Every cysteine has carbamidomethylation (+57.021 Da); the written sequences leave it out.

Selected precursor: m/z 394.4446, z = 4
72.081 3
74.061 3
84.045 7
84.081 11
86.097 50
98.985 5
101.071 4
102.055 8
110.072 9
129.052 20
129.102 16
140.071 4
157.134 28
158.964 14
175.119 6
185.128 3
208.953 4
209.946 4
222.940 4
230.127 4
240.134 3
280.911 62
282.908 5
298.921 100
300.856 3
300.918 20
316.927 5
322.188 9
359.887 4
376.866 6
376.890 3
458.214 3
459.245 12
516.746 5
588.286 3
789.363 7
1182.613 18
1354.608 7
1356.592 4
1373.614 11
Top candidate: AIQTEKDSNEHFR
Estimated confidence: confident, 99%
Alternative assignments: none
Modified residues: none
Theoretical neutral mass: 1573.7485 Da
Mass error: +0.5 ppm
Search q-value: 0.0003
From protein: Uncharacterized protein (NVIE_007020, A0A060HI14)
Neutral mass: 1573.749 Da
Labelled peaks:
- 74.061: immonium T
- 84.045: immonium E-H2O
- 84.081: immonium K-NH3
- 86.097: immonium L/I
- 101.071: immonium Q
- 102.055: immonium E
- 110.072: immonium H
- 157.134: a(2)
- 175.119: y(1)
- 185.128: b(2)
- 230.127: y(3) 2+
- 322.188: y(2)
- 459.245: y(3)
- 516.746: y(8) 2+
- 588.286: y(4)
- 789.363: y(6)
- 1373.614: y(11)-NH3

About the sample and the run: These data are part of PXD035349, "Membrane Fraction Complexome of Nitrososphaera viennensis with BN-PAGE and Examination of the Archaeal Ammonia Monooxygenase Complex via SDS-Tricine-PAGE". The material is from Nitrososphaera viennensis EN76. Experimental condition: strain: EN76; material: membrane fraction; medium: freshwater medium with ammonium chloride and pyruvate; setting: continuous bioreactor culture; extract: n-dodecyl-beta-D-maltoside solubilised membrane proteins, gel bands. The protease used was trypsin. The data come from Q Exactive HF. These are deconvoluted peaks, so an ion of higher charge, the precursor included, can appear at its 1+ m/z.